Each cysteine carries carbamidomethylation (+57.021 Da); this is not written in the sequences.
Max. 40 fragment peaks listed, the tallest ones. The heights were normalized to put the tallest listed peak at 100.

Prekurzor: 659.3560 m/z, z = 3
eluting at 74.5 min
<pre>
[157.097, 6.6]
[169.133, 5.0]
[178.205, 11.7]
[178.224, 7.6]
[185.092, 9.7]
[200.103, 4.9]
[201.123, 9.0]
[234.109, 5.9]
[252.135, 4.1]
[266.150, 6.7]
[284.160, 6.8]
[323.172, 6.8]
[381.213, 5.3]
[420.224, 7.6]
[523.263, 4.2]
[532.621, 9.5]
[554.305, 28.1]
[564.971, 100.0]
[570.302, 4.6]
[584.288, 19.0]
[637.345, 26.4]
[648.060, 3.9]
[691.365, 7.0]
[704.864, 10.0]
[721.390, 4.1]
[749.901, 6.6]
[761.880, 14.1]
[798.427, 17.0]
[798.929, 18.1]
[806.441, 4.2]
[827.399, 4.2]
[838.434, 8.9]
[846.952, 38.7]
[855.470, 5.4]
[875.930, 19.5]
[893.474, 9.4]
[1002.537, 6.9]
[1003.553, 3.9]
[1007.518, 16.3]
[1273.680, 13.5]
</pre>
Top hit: SPVPPGPAPPLQFHPQGPR, 0.99
Matched intensity: 64%
Bonds covered: 9 of 18
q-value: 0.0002
Order not fixed by the main ion series: S1-P2, P7-A8, P9-Q12, P15-R19
Identified fragments: 554.305 = y5; 691.365 = y6; 838.434 = y7; 1273.680 = y11; 637.345 = y11^2; 721.390 = y13^2; 749.901 = y14^2; 798.427 = y15^2; 846.952 = y16^2; 564.971 = y16^3; 185.092 = b2; 284.160 = b3; 381.213 = b4; 266.150 = b3-18; 157.097 = a2; 252.135 = PPG internal; 323.172 = PGPA internal; 420.224 = PPGPA internal; 798.929 = y15^2+i

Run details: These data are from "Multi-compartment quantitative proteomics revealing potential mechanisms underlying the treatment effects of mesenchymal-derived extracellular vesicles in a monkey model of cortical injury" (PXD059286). The sample was obtained from Macaca mulatta. Sample details: material: depleted plasma; health: cortical injury of primary motor cortex; time: 14 days after injury (before second infusion). The digestion used trypsin. Setup: Orbitrap Fusion Lumos, HCD.